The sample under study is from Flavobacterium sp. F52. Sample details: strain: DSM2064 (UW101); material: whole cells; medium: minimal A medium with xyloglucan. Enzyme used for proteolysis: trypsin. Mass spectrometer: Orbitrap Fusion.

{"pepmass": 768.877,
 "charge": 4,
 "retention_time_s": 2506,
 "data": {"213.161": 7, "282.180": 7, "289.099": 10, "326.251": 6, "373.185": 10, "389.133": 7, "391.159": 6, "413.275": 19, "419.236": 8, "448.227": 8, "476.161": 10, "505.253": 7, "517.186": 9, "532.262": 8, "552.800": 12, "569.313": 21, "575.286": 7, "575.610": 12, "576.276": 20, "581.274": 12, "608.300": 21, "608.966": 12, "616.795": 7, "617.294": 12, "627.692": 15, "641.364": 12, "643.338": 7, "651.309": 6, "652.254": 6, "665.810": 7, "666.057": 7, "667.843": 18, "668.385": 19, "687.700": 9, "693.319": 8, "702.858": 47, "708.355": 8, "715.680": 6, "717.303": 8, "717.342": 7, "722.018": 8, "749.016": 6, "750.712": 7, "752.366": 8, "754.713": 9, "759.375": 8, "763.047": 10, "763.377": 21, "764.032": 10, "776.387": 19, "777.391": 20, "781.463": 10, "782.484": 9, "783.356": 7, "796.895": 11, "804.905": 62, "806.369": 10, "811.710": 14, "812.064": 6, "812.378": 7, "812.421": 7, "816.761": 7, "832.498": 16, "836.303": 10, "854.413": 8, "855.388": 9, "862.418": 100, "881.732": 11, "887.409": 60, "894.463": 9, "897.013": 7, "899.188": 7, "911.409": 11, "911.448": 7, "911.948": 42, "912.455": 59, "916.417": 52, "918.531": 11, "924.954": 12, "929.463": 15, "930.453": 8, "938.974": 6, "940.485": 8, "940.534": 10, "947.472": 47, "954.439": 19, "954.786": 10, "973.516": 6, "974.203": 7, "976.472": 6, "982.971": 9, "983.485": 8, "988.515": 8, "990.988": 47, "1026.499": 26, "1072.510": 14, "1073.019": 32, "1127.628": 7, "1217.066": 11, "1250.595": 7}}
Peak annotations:
b2: 213.16
internal C[Carbamidomethyl]Q: 289.10
internal PMC[Carbamidomethyl]: 389.13
internal DGFA: 391.16
b4: 413.28
internal SPMC[Carbamidomethyl]: 476.16
internal PMC[Carbamidomethyl]Q: 517.19
y9 2+: 552.80
y5: 569.31
y15 3+: 575.29
y16 3+: 608.30
b6: 641.36
y6: 668.39
y12 2+: 702.86
y13 2+: 776.39
y7: 781.46
y14 2+: 804.91
y15 2+: 862.42
y23 3+: 887.41
b8-H2O: 911.45
y16 2+: 911.95
y16 2+ isotope: 912.46
y24 3+: 916.42
y8: 918.53
b8: 929.46
y17-NH3 2+: 938.97
y17 2+: 947.47
y18 2+: 990.99
y19 2+: 1072.51
y19 2+ isotope: 1073.02
b11: 1250.60
First choice: IVISPMC[Carbamidomethyl]QYSAVDGFANDWHLVHLGSR
Assignment confidence: 0.99
Also possible: nothing close
Elemental formula: C137H206N38O39S2; Monoisotopic mass: 3071.4746 Da; Bond coverage: 17 of 26; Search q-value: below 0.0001; Order taken from the database: I1-V2, P5-M6, C7-Q8, A16-D18, H23-R27